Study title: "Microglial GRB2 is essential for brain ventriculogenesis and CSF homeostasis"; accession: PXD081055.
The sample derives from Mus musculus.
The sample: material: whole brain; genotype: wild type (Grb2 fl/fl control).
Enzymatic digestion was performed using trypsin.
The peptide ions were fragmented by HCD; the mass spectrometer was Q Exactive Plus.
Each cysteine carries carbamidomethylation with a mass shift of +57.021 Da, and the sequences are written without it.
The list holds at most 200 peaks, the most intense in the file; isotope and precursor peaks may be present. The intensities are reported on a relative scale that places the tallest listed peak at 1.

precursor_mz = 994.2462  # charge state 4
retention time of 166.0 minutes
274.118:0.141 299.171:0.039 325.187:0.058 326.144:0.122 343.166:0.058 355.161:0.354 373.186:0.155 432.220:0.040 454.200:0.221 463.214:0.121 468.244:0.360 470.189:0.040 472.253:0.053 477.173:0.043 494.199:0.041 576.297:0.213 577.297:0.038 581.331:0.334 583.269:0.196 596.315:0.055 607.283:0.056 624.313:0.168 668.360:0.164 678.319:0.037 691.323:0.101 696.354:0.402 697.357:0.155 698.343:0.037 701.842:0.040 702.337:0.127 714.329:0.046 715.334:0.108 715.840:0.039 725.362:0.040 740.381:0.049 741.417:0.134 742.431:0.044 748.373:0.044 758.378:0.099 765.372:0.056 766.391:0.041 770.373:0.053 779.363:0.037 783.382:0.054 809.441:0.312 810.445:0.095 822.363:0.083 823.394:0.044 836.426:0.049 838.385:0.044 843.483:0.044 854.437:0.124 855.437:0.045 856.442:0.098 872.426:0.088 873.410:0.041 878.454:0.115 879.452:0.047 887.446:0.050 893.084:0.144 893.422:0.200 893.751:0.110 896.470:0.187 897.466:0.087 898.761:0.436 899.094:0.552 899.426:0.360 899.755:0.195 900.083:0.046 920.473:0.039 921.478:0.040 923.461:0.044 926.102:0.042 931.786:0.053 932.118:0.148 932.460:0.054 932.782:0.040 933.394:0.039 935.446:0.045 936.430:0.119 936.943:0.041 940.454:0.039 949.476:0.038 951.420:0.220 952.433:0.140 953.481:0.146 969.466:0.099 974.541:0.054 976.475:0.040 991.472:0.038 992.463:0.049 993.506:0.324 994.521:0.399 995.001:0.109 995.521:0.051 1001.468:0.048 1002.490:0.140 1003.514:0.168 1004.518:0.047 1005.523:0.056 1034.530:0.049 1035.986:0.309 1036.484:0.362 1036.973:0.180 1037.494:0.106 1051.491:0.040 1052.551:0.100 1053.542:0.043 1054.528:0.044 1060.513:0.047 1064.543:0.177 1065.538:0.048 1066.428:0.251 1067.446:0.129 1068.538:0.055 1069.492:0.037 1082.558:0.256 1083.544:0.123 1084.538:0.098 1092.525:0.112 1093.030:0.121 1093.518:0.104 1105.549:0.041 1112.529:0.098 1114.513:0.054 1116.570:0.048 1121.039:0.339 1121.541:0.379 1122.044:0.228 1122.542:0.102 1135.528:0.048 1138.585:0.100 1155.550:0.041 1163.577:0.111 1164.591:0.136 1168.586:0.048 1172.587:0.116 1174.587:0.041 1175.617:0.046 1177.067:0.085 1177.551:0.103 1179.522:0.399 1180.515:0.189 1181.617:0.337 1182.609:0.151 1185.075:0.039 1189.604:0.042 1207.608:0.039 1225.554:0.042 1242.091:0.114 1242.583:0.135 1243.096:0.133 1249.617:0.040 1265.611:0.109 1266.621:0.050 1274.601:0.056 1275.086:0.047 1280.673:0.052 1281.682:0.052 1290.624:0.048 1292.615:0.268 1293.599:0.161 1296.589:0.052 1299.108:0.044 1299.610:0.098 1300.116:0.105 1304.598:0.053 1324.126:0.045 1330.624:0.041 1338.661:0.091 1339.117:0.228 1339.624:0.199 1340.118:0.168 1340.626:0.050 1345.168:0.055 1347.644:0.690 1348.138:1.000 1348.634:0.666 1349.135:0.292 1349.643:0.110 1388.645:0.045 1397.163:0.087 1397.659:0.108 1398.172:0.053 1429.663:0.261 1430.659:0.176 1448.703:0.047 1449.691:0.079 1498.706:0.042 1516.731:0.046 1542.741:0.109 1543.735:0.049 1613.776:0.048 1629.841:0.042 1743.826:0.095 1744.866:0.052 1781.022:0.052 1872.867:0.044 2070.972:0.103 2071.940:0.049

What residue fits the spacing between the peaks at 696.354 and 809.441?
The gap is 113.087, which matches leucine or isoleucine (L/I), residue mass 113.084.

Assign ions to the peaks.
463.21 y(4), 576.30 y(5) +L, 691.32 y(6) +D, 822.36 y(7) +M, 951.42 y(8) +E, 1066.43 y(9) +D, 1179.52 y(10) +I, 1292.62 y(11) +L, 1429.66 y(12) +H, 715.33 y(12) 2+, 1542.74 y(13) +L, 1613.78 y(14) +A, 936.43 y(16) 2+ +EE, 2070.97 y(18) +AQ, 1035.99 y(18) 2+, 1092.53 y(19) 2+ +I, 1121.04 y(20) 2+ +G, 1185.08 y(21) 2+ +Q, 1242.09 y(22) 2+ +N, 1299.11 y(23) 2+ +N, 1347.64 y(24) 2+ +P, 898.76 y(24) 3+, 1397.16 y(25) 2+ +V, 931.79 y(25) 3+, 583.27 b(5), 696.35 b(6) +L, 809.44 b(7) +L, 896.47 b(8) +S, 1082.56 b(9) +W, 1181.62 b(10) +V, 1280.67 b(11) +V, 933.39 y(8)-H2O, 1274.60 y(11)-H2O, 991.47 y(17)-H2O 2+, 1112.53 y(20)-NH3 2+, 1339.12 y(24)-NH3 2+, 1388.65 y(25)-NH3 2+, 878.45 b(8)-H2O, 1064.54 b(9)-H2O, 1164.59 b(10)-NH3, 668.36 a(6), 274.12 internal SW, 299.17 internal QGI, 326.14 internal PNN, 355.16 internal PQE, 373.19 internal SWV, 454.20 internal PNNQ, 468.24 internal PQEL, 470.19 internal DPQE, 472.25 internal SWVV, 581.33 internal PQELL, 624.31 internal PNNQGI, 577.30 y(5) isotope, 697.36 b(6) isotope, 715.84 y(12) 2+ isotope, 810.45 b(7) isotope, 879.45 b(8)-H2O isotope, 897.47 b(8) isotope, 899.09 y(24) 3+ isotope, 899.43 y(24) 3+ 2nd isotope, 899.76 y(24) 3+ 3rd isotope, 932.12 y(25) 3+ isotope, 932.46 y(25) 3+ 2nd isotope, 1036.48 y(18) 2+ isotope, 1065.54 b(9)-H2O isotope, 1093.03 y(19) 2+ isotope, 1121.54 y(20) 2+ isotope, 1122.04 y(20) 2+ 2nd isotope, 1122.54 y(20) 2+ 3rd isotope, 1242.58 y(22) 2+ isotope, 1281.68 b(11) isotope, 1299.61 y(23) 2+ isotope, 1300.12 y(23) 2+ 2nd isotope, 1339.62 y(24)-NH3 2+ isotope, 1340.12 y(24)-NH3 2+ 2nd isotope, 1340.63 y(24)-NH3 2+ 3rd isotope, 1348.14 y(24) 2+ isotope, 1348.63 y(24) 2+ 2nd isotope, 1349.14 y(24) 2+ 3rd isotope, 1397.66 y(25) 2+ isotope, 1398.17 y(25) 2+ 2nd isotope, 1430.66 y(12) isotope, 1543.74 y(13) isotope

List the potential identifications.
{"LDPQELLSWVVPNNQGIAQEEALHLIDEMDLNSDK": "high, 99%"}

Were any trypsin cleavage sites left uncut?
No missed cleavages.

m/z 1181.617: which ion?
That's b(10) at m/z 1181.617, in other words the first 10 residues (LDPQELLSWV), charge 1+.

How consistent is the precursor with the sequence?
m/z calculated: 994.2427. Resulting error: +3.6 ppm.